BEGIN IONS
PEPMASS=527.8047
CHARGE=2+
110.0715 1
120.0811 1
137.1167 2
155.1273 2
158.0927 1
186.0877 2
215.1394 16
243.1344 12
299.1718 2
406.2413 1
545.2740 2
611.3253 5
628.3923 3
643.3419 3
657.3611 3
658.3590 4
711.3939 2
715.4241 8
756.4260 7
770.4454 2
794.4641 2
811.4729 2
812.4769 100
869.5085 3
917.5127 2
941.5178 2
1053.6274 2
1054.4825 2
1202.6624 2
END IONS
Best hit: IEPSVNFLK(+8)
Reliability: 99%
Not ruled out: none close
Modifications: a heavy SILAC label on K9
Chemical formula: C43[13C]6H79N9[15N]2O14
Monoisotopic mass: 1053.5950 Da
Precursor error: -0.1 ppm
Intensity explained: 79%
Cleavages seen: 5 of 8
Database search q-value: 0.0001
Protein match: Vesicular integral-membrane protein VIP36 (LMAN2, Q12907)
Protein positions: 292-300
Measured neutral mass: 1053.595 Da
Assigned peaks: immonium F (120.0811) | y1-H2O+ (137.1167) | y1+ (155.1273) | a2+ (215.1394) | b2+ (243.1344) | internal PSVNF (545.2740) | y5+ (628.3923) | internal PSVNFL (658.3590) | y6+ (715.4241) | y7-H2O+ (794.4641) | y7+ (812.4769) | y8+ (941.5178)

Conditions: In terms of species, the sample is from Homo sapiens. The sample: strain: Jurkat T cells with heavy-labelled Raji B cells; material: PD-1-OST affinity-purified complexes from cell lysate; extract: Strep-Tactin affinity purification. Digested with trypsin. Tandem mass spectra were obtained on Orbitrap Fusion Lumos. Processing: isotope clusters collapsed and converted to charge 1; other peaks left as measured.